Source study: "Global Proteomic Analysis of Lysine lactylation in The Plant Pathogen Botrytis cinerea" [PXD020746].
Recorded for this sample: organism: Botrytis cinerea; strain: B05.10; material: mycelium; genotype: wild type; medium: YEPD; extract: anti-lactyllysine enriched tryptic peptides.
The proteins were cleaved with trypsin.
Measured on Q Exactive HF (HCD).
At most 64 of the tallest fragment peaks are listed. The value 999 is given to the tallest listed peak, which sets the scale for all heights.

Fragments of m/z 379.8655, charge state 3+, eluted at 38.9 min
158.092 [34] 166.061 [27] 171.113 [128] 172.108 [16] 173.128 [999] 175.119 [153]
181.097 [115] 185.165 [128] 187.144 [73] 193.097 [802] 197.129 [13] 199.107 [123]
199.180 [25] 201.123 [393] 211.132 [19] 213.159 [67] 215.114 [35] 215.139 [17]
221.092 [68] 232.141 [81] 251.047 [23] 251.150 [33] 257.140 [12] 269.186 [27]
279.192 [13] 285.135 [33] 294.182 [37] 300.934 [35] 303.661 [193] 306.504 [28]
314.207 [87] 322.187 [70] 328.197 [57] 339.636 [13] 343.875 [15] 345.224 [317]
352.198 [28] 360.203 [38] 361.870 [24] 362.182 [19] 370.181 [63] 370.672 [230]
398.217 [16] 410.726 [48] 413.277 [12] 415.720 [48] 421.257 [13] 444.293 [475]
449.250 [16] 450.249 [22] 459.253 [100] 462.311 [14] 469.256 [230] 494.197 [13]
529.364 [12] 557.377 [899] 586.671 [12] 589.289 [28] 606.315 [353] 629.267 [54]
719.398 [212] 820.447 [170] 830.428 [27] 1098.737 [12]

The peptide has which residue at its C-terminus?
Arginine (R)

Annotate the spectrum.
175.119 [y1], 322.187 [y2], 469.256 [y3], 606.315 [y4], 303.661 [y4^2], 719.398 [y5], 360.203 [y5^2], 820.447 [y6], 410.726 [y6^2], 459.253 [y7^2], 306.504 [y7^3], 221.092 [b2], 158.092 [y1-NH3], 589.289 [y4-NH3], 450.249 [y7-H2O^2], 193.097 [a2], 352.198 [TIH internal], 398.217 [IHF internal], 449.250 [PTIH internal]

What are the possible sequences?
GYPTIHFFR
Estimated confidence: 99%